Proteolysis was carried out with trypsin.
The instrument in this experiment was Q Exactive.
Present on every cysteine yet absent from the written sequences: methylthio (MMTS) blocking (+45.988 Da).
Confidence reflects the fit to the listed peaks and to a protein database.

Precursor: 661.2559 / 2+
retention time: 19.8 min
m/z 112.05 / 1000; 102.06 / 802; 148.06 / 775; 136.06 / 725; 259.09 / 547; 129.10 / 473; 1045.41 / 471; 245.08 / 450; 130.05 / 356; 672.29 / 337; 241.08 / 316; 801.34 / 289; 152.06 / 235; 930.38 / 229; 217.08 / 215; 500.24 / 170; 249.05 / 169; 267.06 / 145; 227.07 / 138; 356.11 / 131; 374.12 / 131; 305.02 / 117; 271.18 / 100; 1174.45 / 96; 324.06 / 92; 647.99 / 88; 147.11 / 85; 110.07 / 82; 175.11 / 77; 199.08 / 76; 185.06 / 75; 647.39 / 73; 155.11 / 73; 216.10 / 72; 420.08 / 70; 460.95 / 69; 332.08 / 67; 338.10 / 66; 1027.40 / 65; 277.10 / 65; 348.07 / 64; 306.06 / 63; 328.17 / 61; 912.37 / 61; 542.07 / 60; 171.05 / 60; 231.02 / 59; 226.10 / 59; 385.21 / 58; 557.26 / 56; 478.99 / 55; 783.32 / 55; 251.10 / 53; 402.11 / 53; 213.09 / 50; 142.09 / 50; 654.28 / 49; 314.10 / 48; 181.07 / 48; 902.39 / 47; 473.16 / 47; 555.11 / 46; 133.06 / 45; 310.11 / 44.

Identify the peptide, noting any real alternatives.
KAAGGDGDEEDEE
Match probability: 99%

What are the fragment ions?
imm E = 102.06, y1 = 148.06, y2-H2O = 259.09, b3 = 271.18, y2 = 277.10, y3-H2O = 374.12, b5 = 385.21, b6 = 500.24, b7 = 557.26, b8-H2O = 654.28, b8 = 672.29, b9-H2O = 783.32, b9 = 801.34, a10 = 902.39, b10-H2O = 912.37, b10 = 930.38, b11-H2O = 1027.40, b11 = 1045.41, b12 = 1174.45

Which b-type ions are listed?
b3, b5, b6, b7, b8, b9, b10, b11 and b12.

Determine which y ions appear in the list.
y1 and y2.

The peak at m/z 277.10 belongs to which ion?
For m/z 277.10, the assignment is y2: the last 2 residues (EE), charge 1+.